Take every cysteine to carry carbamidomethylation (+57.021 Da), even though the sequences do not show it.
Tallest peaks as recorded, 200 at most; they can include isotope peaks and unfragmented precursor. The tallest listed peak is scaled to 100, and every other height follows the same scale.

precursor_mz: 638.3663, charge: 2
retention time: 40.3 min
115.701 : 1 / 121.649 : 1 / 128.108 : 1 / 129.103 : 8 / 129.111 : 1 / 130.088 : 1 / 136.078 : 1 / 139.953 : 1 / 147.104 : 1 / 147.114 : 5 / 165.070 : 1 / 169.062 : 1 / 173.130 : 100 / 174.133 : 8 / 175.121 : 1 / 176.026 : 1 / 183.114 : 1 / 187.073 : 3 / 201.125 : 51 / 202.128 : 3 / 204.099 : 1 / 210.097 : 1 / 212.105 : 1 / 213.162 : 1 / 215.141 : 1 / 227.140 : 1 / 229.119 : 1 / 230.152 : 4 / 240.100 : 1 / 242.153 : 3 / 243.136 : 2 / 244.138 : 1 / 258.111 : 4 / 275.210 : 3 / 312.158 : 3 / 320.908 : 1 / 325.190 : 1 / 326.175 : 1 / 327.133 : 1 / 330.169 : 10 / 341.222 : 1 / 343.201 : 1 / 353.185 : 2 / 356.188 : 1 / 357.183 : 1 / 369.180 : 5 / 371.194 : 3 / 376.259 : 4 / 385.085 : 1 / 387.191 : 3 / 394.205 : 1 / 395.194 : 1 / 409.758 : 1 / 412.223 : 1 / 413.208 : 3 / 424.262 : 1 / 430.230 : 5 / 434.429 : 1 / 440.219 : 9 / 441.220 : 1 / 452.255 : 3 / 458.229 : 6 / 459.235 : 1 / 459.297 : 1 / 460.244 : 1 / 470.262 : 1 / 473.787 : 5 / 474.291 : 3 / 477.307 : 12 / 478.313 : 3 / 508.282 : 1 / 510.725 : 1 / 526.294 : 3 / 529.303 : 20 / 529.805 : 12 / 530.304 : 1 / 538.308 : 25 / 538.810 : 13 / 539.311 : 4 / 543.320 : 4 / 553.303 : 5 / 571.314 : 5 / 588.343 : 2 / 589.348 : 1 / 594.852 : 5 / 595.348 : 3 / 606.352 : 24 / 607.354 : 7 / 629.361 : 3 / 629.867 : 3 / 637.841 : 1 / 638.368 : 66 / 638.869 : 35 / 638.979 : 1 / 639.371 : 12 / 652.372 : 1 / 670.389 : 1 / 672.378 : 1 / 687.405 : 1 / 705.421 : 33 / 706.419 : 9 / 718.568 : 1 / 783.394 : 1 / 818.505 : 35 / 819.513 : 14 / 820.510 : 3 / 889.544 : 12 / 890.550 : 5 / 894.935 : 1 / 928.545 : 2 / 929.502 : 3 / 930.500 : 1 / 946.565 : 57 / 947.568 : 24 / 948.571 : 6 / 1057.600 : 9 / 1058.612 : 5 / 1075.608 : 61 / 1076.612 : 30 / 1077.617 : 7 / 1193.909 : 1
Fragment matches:
mz,ion
147.11,y1 +K
275.21,y2 +K
376.26,y3 +T
477.31,y4 +T
606.35,y5 +Q(deam)
705.42,y6 +V
818.51,y7 +L
409.76,y7++
889.54,y8 +A
946.57,y9 +G
473.79,y9++
1075.61,y10 +E
538.31,y10++
594.85,y11++ +L
201.13,b2 +SL
330.17,b3 +E
387.19,b4 +G
458.23,b5 +A
571.31,b6 +L
670.39,b7 +V
129.10,y1-H2O
130.09,y1-NH3
459.30,y4-H2O
588.34,y5-H2O
687.41,y6-H2O
1057.60,y10-H2O
529.30,y10-H2O++
183.11,b2-H2O
312.16,b3-H2O
369.18,b4-H2O
440.22,b5-H2O
553.30,b6-H2O
652.37,b7-H2O
173.13,a2
430.23,a5
543.32,a6
629.36,prec-H2O++
638.37,prec++
169.06,int(EG-H2O)
187.07,int(EG)
213.16,int(LV)
215.14,int(LE-CO)
229.12,int(VQ(deam))
230.15,int(TK)
240.10,int(EGA-H2O)
242.15,int(GAL)
243.14,int(LE)
258.11,int(EGA)
341.22,int(GALV)
371.19,int(LEGA)
460.24,int(Q(deam)TTK)
174.13,a2 iso1
202.13,b2 iso1
244.14,int(LE) iso1
441.22,b5-H2O iso1
459.24,b5 iso1
474.29,y9++ iso1
478.31,y4 iso1
529.81,y10-H2O++ iso1
530.30,y10-H2O++ iso2
538.81,y10++ iso1
539.31,y10++ iso2
589.35,y5-H2O iso1
595.35,y11++ iso1
607.35,y5 iso1
629.87,prec-H2O++ iso1
638.87,prec++ iso1
639.37,prec++ iso2
706.42,y6 iso1
819.51,y7 iso1
820.51,y7 iso2
890.55,y8 iso1
947.57,y9 iso1
948.57,y9 iso2
1058.61,y10-H2O iso1
1076.61,y10 iso1
1077.62,y10 iso2
Best match: SLEGALVQ(deam)TTKK
Confidence in the match: 99%
Mods: deamidation on Q8
Formula: C55H98N14O20
Precursor error: +7.7 ppm
Share of listed intensity explained: 95%
Bond coverage: 11 of 11

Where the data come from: This sample is of Homo sapiens origin. Protein digestion was performed with trypsin. Fragmentation method: HCD.